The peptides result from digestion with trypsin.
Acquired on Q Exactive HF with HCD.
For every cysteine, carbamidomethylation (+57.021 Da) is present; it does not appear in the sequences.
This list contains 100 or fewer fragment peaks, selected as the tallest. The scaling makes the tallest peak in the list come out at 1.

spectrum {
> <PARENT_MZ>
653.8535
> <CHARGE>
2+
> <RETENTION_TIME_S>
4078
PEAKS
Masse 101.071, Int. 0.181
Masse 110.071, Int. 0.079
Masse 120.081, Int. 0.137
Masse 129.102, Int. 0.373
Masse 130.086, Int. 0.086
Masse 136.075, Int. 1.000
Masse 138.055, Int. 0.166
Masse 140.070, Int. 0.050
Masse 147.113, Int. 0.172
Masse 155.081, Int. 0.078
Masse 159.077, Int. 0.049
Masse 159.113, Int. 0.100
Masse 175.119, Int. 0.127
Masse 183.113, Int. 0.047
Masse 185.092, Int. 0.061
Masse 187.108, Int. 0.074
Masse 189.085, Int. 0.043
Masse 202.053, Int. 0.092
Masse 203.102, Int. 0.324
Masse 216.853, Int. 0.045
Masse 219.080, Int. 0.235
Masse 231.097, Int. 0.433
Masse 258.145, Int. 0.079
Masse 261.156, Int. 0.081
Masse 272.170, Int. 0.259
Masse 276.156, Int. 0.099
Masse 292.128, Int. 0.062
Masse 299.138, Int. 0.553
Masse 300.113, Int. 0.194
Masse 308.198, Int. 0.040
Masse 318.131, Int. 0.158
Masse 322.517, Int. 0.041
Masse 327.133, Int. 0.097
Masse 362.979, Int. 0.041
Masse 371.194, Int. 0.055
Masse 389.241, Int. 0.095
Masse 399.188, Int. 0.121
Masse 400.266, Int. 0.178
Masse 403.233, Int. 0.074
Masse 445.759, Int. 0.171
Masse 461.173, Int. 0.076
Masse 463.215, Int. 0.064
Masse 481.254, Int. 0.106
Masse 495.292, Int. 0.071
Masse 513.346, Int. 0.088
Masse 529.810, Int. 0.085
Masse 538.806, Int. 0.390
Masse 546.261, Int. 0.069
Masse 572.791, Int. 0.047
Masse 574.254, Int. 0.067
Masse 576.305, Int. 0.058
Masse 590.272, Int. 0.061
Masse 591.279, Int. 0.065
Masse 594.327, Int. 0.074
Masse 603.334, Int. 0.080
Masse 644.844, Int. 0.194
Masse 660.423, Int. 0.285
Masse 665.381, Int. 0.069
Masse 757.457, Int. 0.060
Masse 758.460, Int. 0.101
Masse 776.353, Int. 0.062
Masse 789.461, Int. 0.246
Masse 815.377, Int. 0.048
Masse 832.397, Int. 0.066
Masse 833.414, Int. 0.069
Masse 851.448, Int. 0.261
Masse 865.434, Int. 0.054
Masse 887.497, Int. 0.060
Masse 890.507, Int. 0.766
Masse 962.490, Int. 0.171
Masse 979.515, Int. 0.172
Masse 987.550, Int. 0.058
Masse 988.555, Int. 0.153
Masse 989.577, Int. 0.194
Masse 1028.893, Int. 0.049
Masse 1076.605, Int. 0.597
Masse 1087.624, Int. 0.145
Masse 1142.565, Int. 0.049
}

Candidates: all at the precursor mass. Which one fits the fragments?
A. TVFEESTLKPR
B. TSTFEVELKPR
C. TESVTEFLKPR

The peptide is TESVTEFLKPR (C).

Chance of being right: 99%
Peak assignments:
imm F: 120.081
internal SV-CO: 159.113
y1: 175.119
internal SV: 187.108
a2: 203.102
b2: 231.097
y2: 272.170
b3: 318.131
b4-H2O: 399.188
y3: 400.266
y7^2: 445.759
y8^2: 495.292
y4: 513.346
y9-H2O^2: 529.810
y9^2: 538.806
y10-H2O^2: 594.327
y10^2: 603.334
precursor-H2O^2: 644.844
y5: 660.423
b7-H2O: 776.353
y6: 789.461
y7: 890.507
y8: 989.577
y9: 1076.605